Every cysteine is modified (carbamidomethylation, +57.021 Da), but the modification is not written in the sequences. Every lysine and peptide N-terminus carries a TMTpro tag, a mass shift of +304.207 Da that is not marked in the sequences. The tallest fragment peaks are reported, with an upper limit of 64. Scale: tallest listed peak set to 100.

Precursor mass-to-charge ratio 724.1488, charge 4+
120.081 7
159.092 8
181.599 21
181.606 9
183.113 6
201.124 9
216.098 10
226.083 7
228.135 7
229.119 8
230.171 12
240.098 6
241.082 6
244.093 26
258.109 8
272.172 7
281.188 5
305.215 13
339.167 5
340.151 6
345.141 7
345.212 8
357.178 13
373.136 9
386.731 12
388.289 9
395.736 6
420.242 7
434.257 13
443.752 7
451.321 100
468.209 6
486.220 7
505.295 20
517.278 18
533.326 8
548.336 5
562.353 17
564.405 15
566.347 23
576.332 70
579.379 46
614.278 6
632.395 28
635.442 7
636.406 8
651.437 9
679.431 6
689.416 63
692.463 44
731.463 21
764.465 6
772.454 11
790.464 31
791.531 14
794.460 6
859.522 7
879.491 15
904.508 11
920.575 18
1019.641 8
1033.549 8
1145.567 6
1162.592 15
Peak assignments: 451.32 y1 | 579.38 y2 | 692.46 y3 | 791.53 y4 | 920.58 y5 | 1019.64 y6 | 434.26 b1 | 505.30 b2 | 576.33 b3 | 689.42 b4 | 790.46 b5 | 904.51 b6 | 1033.55 b7 | 1162.59 b8 | 562.35 y2-NH3 | 772.45 b5-H2O | 1145.57 b8-NH3 | 548.34 a3 | 201.12 int. EV-CO | 216.10 int. TN | 226.08 int. NE-H2O | 228.14 int. QV | 229.12 int. EV | 240.10 int. EQ-H2O | 244.09 int. NE | 258.11 int. EQ | 339.17 int. EQV-H2O | 345.14 int. TNE | 357.18 int. EQV | 373.14 int. NEE | 486.22 int. DLEQ | 305.22 cleaved tag
Possible peptides:
- EAALTNEEVGADLEQVEVLQK [99%]
Mods: only the fixed ones; Calculated monoisotopic mass: 2892.5577 Da; Precursor error: +2.9 ppm; Intensity explained: 66%; Cleavages seen: 14 of 20; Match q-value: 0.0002

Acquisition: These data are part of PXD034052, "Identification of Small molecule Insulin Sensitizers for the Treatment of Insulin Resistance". The sample derives from Mus musculus. The study develops a luminescence-based high-throughput assay for GLUT4 translocation and identifies a small-molecule insulin sensitizer that acts through Unc119 proteins, independently of PPAR. Proteomics samples were TMTpro 16-plex labelled, pooled and fractionated, so each run holds a mix of conditions. Sample details: multiplex: pooled TMTpro-16plex channels of mixed experimental conditions. The protein sample was treated with trypsin for digestion. MS instrument: Orbitrap Eclipse | fragmentation: HCD.